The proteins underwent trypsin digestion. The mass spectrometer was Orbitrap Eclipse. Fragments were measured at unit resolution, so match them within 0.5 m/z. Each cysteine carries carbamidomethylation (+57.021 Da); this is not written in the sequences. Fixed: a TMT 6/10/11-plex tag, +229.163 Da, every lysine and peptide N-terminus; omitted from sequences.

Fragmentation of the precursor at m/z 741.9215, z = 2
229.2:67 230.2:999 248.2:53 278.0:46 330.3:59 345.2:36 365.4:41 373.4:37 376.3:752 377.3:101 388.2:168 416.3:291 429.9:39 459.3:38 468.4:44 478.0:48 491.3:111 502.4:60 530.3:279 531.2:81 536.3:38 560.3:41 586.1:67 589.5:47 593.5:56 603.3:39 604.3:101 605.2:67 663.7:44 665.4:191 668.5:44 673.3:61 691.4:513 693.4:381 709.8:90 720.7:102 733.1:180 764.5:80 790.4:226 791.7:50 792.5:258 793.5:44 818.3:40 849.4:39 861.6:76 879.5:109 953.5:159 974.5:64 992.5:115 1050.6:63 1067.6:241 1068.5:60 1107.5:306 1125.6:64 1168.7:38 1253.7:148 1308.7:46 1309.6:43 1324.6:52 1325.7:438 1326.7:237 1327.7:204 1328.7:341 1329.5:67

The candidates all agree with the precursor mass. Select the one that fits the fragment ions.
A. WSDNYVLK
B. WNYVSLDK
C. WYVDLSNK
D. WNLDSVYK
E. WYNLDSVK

B. Counting the matched b and y ions gives 4 for A, 14 for B, 5 for C, 6 for D and 6 for E.

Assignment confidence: 0.99
Identified fragments: 376.3 = y(1), 491.3 = y(2), 604.3 = y(3), 691.4 = y(4), 790.4 = y(5), 953.5 = y(6), 1067.6 = y(7), 416.3 = b(1), 530.3 = b(2), 693.4 = b(3), 792.5 = b(4), 879.5 = b(5), 992.5 = b(6), 1107.5 = b(7), 1050.6 = y(7)-NH3, 974.5 = b(6)-H2O, 388.2 = a(1), 502.4 = a(2), 665.4 = a(3), 764.5 = a(4), 733.1 = precursor-H2O 2+, 377.3 = y(1) isotope, 531.2 = b(2) isotope, 793.5 = b(4) isotope, 1068.5 = y(7) isotope